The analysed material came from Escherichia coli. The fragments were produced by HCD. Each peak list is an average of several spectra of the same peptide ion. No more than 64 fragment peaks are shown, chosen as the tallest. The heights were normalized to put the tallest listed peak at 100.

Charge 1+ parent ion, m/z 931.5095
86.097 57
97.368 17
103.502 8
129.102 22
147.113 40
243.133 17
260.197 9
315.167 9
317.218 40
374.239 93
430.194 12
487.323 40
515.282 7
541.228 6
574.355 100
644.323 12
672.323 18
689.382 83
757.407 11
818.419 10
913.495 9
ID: LEN[+0.9840]SLGGIK [99%]
Formula: C40H70N10O15
Calculated mass: 930.5022 Da
Share of listed intensity explained: 90%
Backbone bonds with an ion: 8 of 8
Source protein: Small ribosomal subunit protein uS2 (rpsB, P0A7V0)
Protein's organism: Escherichia coli
Annotated peaks:
ion	m/z
y(1)+ +K	147.11
y(2)+ +I	260.20
y(3)+ +G	317.22
y(4)+ +G	374.24
y(5)+ +L	487.32
y(6)+ +S	574.36
y(7)+ +N[+0.9840]	689.38
y(8)+ +E	818.42
b(2)+ +LE	243.13
b(7)+	672.32
y(1)-H2O+	129.10
a(7)+	644.32
p-H2O+	913.50
SLGG internal	315.17
imm. L/I	86.10